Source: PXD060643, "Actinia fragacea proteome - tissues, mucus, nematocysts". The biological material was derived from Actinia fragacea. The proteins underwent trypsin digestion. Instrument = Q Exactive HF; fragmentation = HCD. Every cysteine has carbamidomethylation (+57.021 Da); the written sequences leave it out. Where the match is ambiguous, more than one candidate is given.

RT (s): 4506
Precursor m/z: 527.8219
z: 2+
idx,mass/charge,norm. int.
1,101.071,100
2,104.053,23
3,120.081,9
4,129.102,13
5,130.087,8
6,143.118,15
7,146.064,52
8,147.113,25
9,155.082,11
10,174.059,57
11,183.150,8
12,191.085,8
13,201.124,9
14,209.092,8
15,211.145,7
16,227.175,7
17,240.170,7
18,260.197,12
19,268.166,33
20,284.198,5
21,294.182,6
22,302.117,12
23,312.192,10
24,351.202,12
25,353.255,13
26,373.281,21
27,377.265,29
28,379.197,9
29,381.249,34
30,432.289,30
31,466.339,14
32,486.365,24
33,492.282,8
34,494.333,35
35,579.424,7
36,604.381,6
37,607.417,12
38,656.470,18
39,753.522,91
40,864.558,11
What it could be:
- (ac)-MQPGIILLK: confident
Matched intensity: 77%
Backbone bonds with an ion: 7 of 8
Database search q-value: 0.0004
Neutral mass: 1053.629 Da
Fragment annotation: {"y1": 147.113, "y2": 260.197, "y3": 373.281, "y4": 486.365, "y6": 656.470, "y7": 753.522, "y7^2+": 377.265, "b1": 174.059, "b2": 302.117, "y1-18": 129.102, "y1-17": 130.087, "y8-17": 864.558, "a1": 146.064, "int PG": 155.082, "int II": 227.175, "int PGI": 268.166, "int GII": 284.198, "int PGII": 381.249, "int PGIIL": 494.333, "int PGIILL": 607.417, "imm Q": 101.071, "imm M": 104.053}